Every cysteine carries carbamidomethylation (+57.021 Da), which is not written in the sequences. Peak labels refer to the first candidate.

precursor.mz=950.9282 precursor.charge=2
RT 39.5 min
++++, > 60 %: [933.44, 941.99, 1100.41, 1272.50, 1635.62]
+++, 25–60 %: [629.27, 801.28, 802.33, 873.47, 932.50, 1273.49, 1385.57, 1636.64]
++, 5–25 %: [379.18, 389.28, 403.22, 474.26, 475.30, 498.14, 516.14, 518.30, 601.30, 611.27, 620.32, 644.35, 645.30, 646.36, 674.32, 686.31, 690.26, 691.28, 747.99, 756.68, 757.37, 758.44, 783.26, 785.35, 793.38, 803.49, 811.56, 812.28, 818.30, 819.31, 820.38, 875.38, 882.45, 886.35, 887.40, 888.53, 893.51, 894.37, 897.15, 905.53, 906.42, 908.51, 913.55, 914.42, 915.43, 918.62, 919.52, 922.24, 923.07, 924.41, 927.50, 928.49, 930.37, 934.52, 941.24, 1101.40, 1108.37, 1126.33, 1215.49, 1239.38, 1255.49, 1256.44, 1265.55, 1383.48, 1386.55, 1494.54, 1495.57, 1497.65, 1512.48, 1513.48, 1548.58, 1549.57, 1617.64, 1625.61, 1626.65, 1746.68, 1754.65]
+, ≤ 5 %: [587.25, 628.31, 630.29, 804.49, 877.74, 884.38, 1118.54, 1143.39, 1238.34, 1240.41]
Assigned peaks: y3 +IEK = 389.28, y4 +E = 518.30, y6 +FQ = 793.38, y8 +FC = 1100.41, y9 +D = 1215.49, y10 +G = 1272.50, y11 +I = 1385.57, b3 +QSY = 379.18, b4 +H = 516.14, b5 +I = 629.27, b6 +G = 686.31, b7 +D = 801.28, b9 +FC = 1108.37, b10 +F = 1255.49, b11 +Q = 1383.48, b12 +E = 1512.48, b13 +I = 1625.61, b14 +E = 1754.65, b4-H2O = 498.14, b5-H2O = 611.27, b7-H2O = 783.26, b8-H2O = 930.37, b10-NH3 = 1238.34, b12-H2O = 1494.54, a5 = 601.30, parent-H2O++ = 941.99, b5 isotope = 630.29, b7 isotope = 802.33, y8 isotope = 1101.40, b10 isotope = 1256.44, y10 isotope = 1273.49, y11 isotope = 1386.55, b12 isotope = 1513.48, b13 isotope = 1626.65
Best hit: QSYHIGDFCFQEIEK [very high, 99%]
Chemical formula: C85H121N21O27S
Calculated mass: 1899.8461 Da
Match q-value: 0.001
Neutral mass: 1899.842 Da
Specificity: one end was not made by the enzyme

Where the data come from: These are CID spectra acquired on Orbitrap Fusion ETD. MS2 resolution: low (0.5 m/z tolerance). The peptides are synthetic standards.